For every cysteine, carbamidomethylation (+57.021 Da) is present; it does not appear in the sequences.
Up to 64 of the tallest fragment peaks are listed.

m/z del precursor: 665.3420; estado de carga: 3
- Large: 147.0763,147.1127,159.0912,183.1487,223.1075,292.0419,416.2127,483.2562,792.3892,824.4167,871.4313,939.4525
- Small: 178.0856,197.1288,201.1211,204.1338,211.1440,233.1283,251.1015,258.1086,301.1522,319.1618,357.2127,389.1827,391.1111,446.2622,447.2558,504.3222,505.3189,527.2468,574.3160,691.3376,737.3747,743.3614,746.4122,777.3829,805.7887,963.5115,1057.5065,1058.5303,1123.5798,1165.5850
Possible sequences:
1. KPEQPYQWLSYQEVAK - 99%
Mods: none | Formula: C93H136N22O27 | Calculated monoisotopic mass: 1992.9945 Da | Error: +4.8 ppm | From protein: Long-chain-fatty-acid--CoA ligase 6 (Acsl6, Q91WC3) | Protein positions: 113-128 | Protein's organism: Mus musculus | Precursor neutral mass: 1993.004 Da | Stretches of unproven order: K1-Q4, P5-Y6, E13-A15
Assignments: 147.1127: y1 | 446.2622: y4 | 574.3160: y5 | 737.3747: y6 | 824.4167: y7 | 1123.5798: y9 | 483.2562: b4 | 743.3614: b6 | 871.4313: b7 | 1057.5065: b8 | 201.1211: y2-NH3 | 233.1283: b4-H2O²⁺ | 223.1075: internal SY-CO | 251.1015: internal SY | 258.1086: internal EQ | 389.1827: internal QPY | 159.0912: imm W

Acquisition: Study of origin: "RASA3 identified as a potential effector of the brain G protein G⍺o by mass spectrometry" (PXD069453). The sample was sourced from Mus musculus. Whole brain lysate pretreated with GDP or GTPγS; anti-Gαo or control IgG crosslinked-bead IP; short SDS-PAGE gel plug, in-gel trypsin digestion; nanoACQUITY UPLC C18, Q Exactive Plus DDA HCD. The sample: material: whole brain lysate immunoprecipitate; treatment: control IgG IP; extract: gel plug in-gel tryptic digest. Protease: trypsin. What were the spectra measured on? Q Exactive Plus.